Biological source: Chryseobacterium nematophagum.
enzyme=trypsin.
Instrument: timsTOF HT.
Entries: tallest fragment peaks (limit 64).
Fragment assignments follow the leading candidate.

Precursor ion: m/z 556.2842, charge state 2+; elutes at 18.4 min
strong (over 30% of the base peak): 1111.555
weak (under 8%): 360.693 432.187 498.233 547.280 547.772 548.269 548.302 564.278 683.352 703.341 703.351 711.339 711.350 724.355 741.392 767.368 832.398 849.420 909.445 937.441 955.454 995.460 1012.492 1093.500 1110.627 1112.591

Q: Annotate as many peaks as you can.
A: 360.69 [y5²⁺], 498.23 [y7-NH3²⁺], 547.28 [parent-H2O²⁺], 547.77 [parent-NH3²⁺], 548.27 [parent-NH3²⁺ M+1], 564.28 [y4], 683.35 [a5], 703.35 [y5-NH3], 711.35 [b5], 832.40 [y6-NH3], 849.42 [y6], 909.45 [a7], 937.44 [b7], 995.46 [y7-NH3], 1012.49 [y7], 1111.56 [parent]

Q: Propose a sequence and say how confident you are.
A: {"VYERYPER": "99%"}

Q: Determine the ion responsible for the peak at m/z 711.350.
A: At m/z 711.350 the ion is b5, which denotes the first 5 residues (VYERY), charge 1+.